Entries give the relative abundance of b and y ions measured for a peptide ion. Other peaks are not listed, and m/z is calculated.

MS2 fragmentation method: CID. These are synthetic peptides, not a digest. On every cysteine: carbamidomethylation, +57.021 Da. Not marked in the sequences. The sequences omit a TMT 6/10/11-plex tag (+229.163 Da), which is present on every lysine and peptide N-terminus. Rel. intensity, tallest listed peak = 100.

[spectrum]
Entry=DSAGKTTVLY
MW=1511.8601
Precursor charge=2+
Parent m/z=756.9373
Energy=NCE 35
# m/z;RA;Annotation
345.20;7;b1
432.23;3;b2
459.28;5;b5^2
503.27;2;b3
505.81;1;y7^2
509.80;6;b6^2
560.29;28;b4
584.84;2;y9^2
596.33;25;y5
609.86;64;b8^2
666.40;100;b9^2
917.55;2;b5
953.59;1;y6
1010.61;4;y7
1081.65;2;y8
1168.68;9;y9

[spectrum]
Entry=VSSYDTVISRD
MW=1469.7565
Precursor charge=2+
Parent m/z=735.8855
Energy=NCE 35
# m/z;RA;Annotation
329.24;13;b1
377.18;3;y3
416.27;5;b2
490.26;4;y4
503.30;5;b3
589.33;3;y5
666.37;6;b4
669.37;51;b10^2
690.38;95;y6
781.39;100;b5
805.41;4;y7
882.44;12;b6
968.47;5;y8
981.51;20;b7
1055.50;7;y9
1094.59;12;b8
1142.53;29;y10
1181.63;3;b9

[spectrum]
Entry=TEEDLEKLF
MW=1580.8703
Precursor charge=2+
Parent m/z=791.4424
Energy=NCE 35
# m/z;RA;Annotation
331.22;3;b1
460.26;8;b2
497.29;3;y6^2
561.82;3;y7^2
589.30;10;b3
626.34;100;y8^2
636.43;34;y3
652.36;28;b7^2
704.33;39;b4
708.90;67;b8^2
765.47;6;y4
817.41;4;b5
878.55;30;y5
946.46;13;b6
993.58;6;y6
1122.62;7;y7
1251.67;3;y8

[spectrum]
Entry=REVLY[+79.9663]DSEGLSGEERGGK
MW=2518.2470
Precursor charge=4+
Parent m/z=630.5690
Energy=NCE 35
# m/z;RA;Annotation
193.64;4;b1^2
216.14;3;y4^3
258.16;28;b2^2
259.16;4;y5^3
307.69;35;b3^2
323.71;13;y4^2
350.19;14;y8^3
364.24;22;b4^2
376.28;12;y1
386.27;3;b1
387.89;4;y9^3
388.23;39;y5^2
433.30;6;y2
452.76;2;y6^2
481.27;16;y7^2
485.75;26;b5^2
490.32;16;y3
515.31;6;b2
517.26;1;y13^3
524.78;33;y8^2
543.27;80;b6^2
581.32;17;y9^2
586.78;10;b7^2
598.27;8;y14^3
609.84;100;y10^2
614.38;17;b3
646.42;1;y4
651.30;20;b8^2
674.36;18;y11^2
677.32;7;b15^3
679.81;24;b9^2
696.33;3;b16^3
712.00;2;y17^3
715.33;5;b17^3
717.87;80;y12^2
727.47;5;b4
736.36;13;b10^2
775.46;33;y5
779.87;4;b11^2
808.38;5;b12^2
872.90;28;b13^2
896.90;24;y14^2
904.50;6;y6
937.42;4;b14^2
953.44;57;y15^2
961.53;1;y7
970.50;2;b5
1002.98;6;y16^2
1048.56;1;y8
1085.52;4;b6

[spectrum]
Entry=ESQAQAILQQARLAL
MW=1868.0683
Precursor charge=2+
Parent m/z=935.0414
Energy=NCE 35
# m/z;RA;Annotation
359.21;16;b1
400.24;2;y7^2
446.24;11;b2
456.78;2;y8^2
472.32;8;y4
513.33;1;y9^2
543.36;10;y5
574.30;27;b3
612.87;1;y11^2
645.34;23;b4
648.39;5;y12^2
671.42;22;y6
712.42;7;y13^2
755.94;19;y14^2
773.40;47;b5
777.43;92;b12^2
799.48;32;y7
833.98;81;b13^2
844.44;66;b6
869.49;100;b14^2
912.56;74;y8
957.52;55;b7
1025.65;26;y9
1070.60;40;b8
1096.68;32;y10
1198.66;24;b9
1224.74;25;y11
1295.78;27;y12
1326.72;11;b10
1397.76;7;b11
1423.84;8;y13
1510.87;24;y14
1553.86;2;b12

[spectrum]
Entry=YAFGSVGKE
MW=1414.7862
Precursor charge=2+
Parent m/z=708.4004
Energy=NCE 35
# m/z;RA;Annotation
393.23;61;b1
464.27;67;b2
505.32;11;y2
562.34;62;y3
611.34;52;b3
634.87;100;b8^2
661.41;26;y4
668.36;25;b4
748.44;23;y5
755.39;30;b5
805.46;84;y6
854.46;24;b6
911.48;10;b7
952.53;70;y7
1023.57;76;y8

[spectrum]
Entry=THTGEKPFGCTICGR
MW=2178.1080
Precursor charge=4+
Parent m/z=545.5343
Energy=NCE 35
# m/z;RA;Annotation
175.12;2;y1
232.14;4;y2
234.64;5;b2^2
253.13;3;y4^2
285.17;13;b3^2
303.66;4;y5^2
313.68;7;b4^2
331.22;5;b1
371.55;66;b6^3
378.20;16;b5^2
383.67;7;y6^2
392.17;43;y3
403.90;11;b7^3
412.18;1;y7^2
452.93;32;b8^3
468.28;30;b2
471.93;34;b9^3
475.58;5;y10^3
485.72;2;y8^2
505.26;38;y4
518.60;70;y11^3
525.28;56;b10^3
534.24;66;y9^2
537.60;18;y12^3
556.83;100;b6^2
558.96;13;b11^3
569.32;6;b3
571.29;32;y13^3
596.66;12;b12^3
605.35;1;b7^2
606.30;39;y5
616.97;3;y14^3
626.35;2;b4
669.01;14;b14^3
678.89;16;b8^2
707.40;17;b9^2
712.87;29;y10^2
755.39;8;b5
766.33;18;y6
777.39;13;y11^2
787.41;6;b10^2
805.90;34;y12^2
823.35;35;y7
837.94;7;b11^2
856.43;9;y13^2
894.48;2;b12^2
970.42;8;y8
1067.48;19;y9

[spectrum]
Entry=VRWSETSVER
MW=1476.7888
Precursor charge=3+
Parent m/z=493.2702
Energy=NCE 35
# m/z;RA;Annotation
175.12;30;y1
243.17;7;b2^2
304.16;4;y2
329.24;6;b1
336.21;2;b3^2
360.68;1;y6^2
379.73;4;b4^2
403.23;6;y3
404.20;3;y7^2
444.25;14;b5^2
485.34;12;b2
538.29;13;b7^2
575.29;2;y9^2
587.82;22;b8^2
591.31;20;y5
652.35;100;b9^2
671.42;2;b3
720.35;4;y6
758.45;1;b4
807.38;4;y7
993.46;2;y8
1075.57;2;b7